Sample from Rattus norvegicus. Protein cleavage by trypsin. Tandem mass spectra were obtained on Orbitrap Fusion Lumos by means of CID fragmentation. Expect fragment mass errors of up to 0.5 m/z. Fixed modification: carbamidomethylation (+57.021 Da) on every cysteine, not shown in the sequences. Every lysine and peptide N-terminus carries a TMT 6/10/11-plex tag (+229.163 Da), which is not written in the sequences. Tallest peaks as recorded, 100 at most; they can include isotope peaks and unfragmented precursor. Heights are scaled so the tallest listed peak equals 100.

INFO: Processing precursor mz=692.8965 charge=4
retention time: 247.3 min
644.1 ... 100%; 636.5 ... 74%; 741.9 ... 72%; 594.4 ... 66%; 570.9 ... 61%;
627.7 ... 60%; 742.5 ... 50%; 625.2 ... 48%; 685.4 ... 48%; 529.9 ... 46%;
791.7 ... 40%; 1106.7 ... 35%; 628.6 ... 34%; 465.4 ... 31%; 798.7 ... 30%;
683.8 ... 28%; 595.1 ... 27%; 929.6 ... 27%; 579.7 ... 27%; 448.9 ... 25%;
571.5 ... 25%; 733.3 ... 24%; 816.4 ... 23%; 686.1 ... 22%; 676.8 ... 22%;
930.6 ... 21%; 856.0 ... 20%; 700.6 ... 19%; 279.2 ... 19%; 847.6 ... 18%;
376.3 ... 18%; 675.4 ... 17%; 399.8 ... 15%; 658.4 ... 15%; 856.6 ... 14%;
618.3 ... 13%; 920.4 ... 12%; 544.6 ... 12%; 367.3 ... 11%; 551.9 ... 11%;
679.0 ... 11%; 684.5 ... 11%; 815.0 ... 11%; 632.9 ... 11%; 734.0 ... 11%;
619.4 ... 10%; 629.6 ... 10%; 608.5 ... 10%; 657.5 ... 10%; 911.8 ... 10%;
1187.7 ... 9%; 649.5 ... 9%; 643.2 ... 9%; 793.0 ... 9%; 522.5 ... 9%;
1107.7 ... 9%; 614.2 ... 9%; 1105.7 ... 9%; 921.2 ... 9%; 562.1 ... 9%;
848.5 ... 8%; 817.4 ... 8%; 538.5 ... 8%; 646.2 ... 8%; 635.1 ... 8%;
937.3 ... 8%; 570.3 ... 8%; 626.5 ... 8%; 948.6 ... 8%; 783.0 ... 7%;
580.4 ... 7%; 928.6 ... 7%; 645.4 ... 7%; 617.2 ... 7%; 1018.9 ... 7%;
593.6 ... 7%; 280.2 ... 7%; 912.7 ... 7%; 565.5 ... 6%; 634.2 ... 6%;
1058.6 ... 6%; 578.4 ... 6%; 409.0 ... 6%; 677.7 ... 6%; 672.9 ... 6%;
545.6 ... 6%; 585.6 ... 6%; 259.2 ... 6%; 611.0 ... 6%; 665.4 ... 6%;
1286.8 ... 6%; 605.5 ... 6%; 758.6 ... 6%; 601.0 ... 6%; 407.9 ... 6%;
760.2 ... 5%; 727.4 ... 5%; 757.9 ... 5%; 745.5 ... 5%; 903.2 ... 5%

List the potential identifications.
SDLLSALEEVIDNPFYKK
Estimated confidence: firm

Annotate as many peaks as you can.
376.3: y1 +K
733.3: y2 +K
367.3: y2++
448.9: y3++ +Y
685.4: y7++
791.7: y9++ +VI
856.0: y10++ +E
920.4: y11++ +E
614.2: y11+++
658.4: b4
745.5: b5 +S
816.4: b6 +A
929.6: b7 +L
465.4: b7++
1058.6: b8 +E
529.9: b8++
1187.7: b9 +E
594.4: b9++
1286.8: b10 +V
644.1: b10++
700.6: b11++ +I
757.9: b12++ +D
815.0: b13++ +N
937.3: b15++ +PF
727.4: b5-H2O
570.9: y5++ or y10+++
817.4: b6 13C
930.6: b7 13C

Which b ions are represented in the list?
b4, b5, b6, b7, b8, b9, b10, b11, b12, b13 and b15.